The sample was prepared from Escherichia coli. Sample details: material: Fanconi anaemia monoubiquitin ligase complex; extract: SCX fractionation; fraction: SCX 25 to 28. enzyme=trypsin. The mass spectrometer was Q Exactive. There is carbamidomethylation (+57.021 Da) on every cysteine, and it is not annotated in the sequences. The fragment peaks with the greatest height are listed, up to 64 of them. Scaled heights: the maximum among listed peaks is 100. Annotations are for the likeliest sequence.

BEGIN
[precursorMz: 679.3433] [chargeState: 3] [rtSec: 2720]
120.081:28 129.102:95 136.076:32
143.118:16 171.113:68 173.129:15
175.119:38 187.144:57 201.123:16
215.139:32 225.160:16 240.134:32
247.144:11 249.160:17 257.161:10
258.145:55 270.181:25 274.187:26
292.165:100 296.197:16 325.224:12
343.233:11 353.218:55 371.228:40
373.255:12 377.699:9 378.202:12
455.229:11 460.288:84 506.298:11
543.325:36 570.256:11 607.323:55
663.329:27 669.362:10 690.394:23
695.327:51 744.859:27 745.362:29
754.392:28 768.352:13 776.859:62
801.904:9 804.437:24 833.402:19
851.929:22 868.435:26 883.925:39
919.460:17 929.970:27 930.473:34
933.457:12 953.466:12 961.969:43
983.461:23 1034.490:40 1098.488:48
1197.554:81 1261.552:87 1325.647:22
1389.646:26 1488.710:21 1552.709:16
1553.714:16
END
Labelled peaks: y1 +R (175.119), y2 +V (274.187), y3 +V (373.255), y4 +S (460.288), y5 +M(ox) (607.323), y6 +F (754.392), y6(2+) (377.699), y7 +N (868.435), y8 +D (983.461), y9 +D (1098.488), y10 +Y (1261.552), y11 +K (1389.646), y11(2+) (695.327), y12 +Y (1552.709), y12(2+) (776.859), y13(2+) +I (833.402), y14(2+) +T (883.925), y15(2+) +V (933.457), y16(2+) +G (961.969), b2 +IG (171.113), b3 +V (270.181), b4 +T (371.228), y2-17 (257.161), y5-64 (543.325), y6-64 (690.394), y7-64 (804.437), y8-64 (919.460), y9-64 (1034.490), y10-64 (1197.554), y11-64 (1325.647), y11-64(2+) (663.329), y12-64 (1488.710), y12-64(2+) (744.859), y12-17(2+) (768.352), y14-64(2+) (851.929), y16-64(2+) (929.970), b4-18 (353.218), a2 (143.118), a4 (343.233), VT-28 internal (173.129), TI-28 internal (187.144), VT internal (201.123), TI internal (215.139), GVT-18 internal (240.134), GVT internal (258.145), YK internal (292.165), TIY internal (378.202), YKY internal (455.229), TIYK internal (506.298), YKYD internal (570.256), F immonium (120.081), Y immonium (136.076), y12-64(2+) 13C (745.362), y16-64(2+) 13C (930.473), y12 13C (1553.714)
Leading candidate: IGVTIYKYDDNFM(ox)SVVR (secure)
Modified residues: oxidation on M13
Molecular formula: C92H142N22O28S
Theoretical neutral mass: 2035.0085 Da
Mass error: -0.2 ppm
Intensity explained: 90%
Cleavages seen: 16 of 16
Protein: D-galactose/methyl-galactoside binding periplasmic protein MglB (mglB, P0AEE5)
Protein positions: 28-44
Measured neutral mass: 2035.008 Da